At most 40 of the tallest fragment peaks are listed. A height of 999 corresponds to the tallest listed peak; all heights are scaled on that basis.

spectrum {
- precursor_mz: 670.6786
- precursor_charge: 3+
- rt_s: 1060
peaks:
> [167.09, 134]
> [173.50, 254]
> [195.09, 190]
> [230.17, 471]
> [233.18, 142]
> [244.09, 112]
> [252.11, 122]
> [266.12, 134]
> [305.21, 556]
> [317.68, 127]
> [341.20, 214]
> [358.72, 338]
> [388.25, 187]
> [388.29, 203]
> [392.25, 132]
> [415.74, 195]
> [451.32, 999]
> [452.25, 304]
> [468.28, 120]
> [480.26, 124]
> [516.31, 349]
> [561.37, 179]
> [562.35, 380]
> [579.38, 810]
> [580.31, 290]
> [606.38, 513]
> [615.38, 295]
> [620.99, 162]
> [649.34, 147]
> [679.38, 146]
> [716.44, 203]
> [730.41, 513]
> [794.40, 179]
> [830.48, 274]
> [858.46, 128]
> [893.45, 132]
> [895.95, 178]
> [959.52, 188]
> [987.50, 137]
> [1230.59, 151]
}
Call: (tmtpro)-M(ox)QVDQEEGGHQK(tmtpro), high
Chemical formula: C71[13C]14H138N20[15N]4O29S
Precursor error: +0.3 ppm
Explained intensity: 73%
Bond coverage: 9 of 11
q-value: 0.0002
From protein: Heat shock 70 kDa protein 4L (Hspa4l, F7F2F3)
Protein positions: 707-718
Stretches of unproven order: Q5-E6
Peaks accounted for: y(1) (451.32) | y(2) (579.38) | cleaved tag (305.21) | b(4)-CH4SO (730.41) | y(2)-NH3 (562.35) | b(2)-CH4SO (516.31) | y(3)++ (358.72) | b(1) (452.25) | b(3)-CH4SO (615.38) | b(2) (580.31) | y(5) (830.48) | y(3) (716.44) | y(5)++ (415.74) | int(GH) (195.09) | y(6) (959.52) | b(4) (794.40) | y(2)-H2O (561.37) | b(9)-CH4SO (1230.59) | precursor-CH4SO+++ (649.34) | b(3) (679.38) | b(6)-CH4SO (987.50) | int(HQ) (266.12) | int(GH-CO) (167.09) | b(5)-CH4SO (858.46) | y(6)++ (480.26) | int(GGH) (252.11) | int(DQ) (244.09)

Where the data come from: Species: Rattus norvegicus. Sample conditions: material: whole brain. Digestion: trypsin. Data were collected with HCD fragmentation on Orbitrap Fusion.